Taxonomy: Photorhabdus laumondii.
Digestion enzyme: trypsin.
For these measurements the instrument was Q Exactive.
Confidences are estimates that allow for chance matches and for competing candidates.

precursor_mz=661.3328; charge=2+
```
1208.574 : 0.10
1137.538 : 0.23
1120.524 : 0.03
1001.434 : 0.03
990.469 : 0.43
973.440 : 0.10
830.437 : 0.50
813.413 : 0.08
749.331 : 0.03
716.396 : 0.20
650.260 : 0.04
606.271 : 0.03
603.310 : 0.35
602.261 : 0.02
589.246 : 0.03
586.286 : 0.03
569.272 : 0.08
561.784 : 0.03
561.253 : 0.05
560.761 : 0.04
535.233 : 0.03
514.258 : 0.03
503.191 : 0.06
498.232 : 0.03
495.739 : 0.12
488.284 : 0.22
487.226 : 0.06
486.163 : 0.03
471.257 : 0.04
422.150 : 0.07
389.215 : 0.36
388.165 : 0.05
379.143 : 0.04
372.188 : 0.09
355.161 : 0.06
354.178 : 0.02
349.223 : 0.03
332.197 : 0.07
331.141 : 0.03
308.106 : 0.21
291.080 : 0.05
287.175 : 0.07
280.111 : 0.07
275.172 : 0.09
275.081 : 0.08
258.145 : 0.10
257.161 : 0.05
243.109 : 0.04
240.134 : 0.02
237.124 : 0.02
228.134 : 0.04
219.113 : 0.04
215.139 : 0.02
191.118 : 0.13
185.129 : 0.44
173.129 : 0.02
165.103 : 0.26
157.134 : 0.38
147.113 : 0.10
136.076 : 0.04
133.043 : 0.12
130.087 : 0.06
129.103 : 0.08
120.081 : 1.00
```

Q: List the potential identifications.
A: LAFC(cam)NLDVNQK
Conf.: very high

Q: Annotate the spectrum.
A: 120.081 -> imm(F); 129.103 -> y1-H2O+; 130.087 -> y1-NH3+; 133.043 -> imm(C(cam)); 147.113 -> y1+; 157.134 -> a2+; 185.129 -> b2+; 191.118 -> int(AF-CO); 219.113 -> int(AF); 228.134 -> int(NL); 243.109 -> int(NQ); 257.161 -> y2-H2O+; 258.145 -> y2-NH3+; 275.081 -> int(C(cam)N); 275.172 -> y2+; 280.111 -> int(FC(cam)-CO); 308.106 -> int(FC(cam)); 332.197 -> b3+; 372.188 -> y3-NH3+; 379.143 -> int(AFC(cam)); 388.165 -> int(C(cam)NL); 389.215 -> y3+; 422.150 -> int(FC(cam)N); 471.257 -> y4-NH3+; 487.226 -> y8-NH3++; 488.284 -> y4+; 495.739 -> y8++; 503.191 -> int(C(cam)NLD); 535.233 -> int(FC(cam)NL); 560.761 -> y9-NH3++; 561.253 -> y9-NH3++ iso1; 569.272 -> y9++; 586.286 -> y5-NH3+; 589.246 -> b5-NH3+; 603.310 -> y5+; 606.271 -> b5+; 716.396 -> y6+; 813.413 -> y7-NH3+; 830.437 -> y7+; 973.440 -> y8-NH3+; 990.469 -> y8+; 1137.538 -> y9+; 1208.574 -> y10+

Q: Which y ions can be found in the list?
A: y1, y2, y3, y4, y5, y6, y7, y8, y9 and y10.

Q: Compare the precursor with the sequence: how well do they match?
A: With a calculated m/z of 661.3321, the error comes to +1.1 ppm.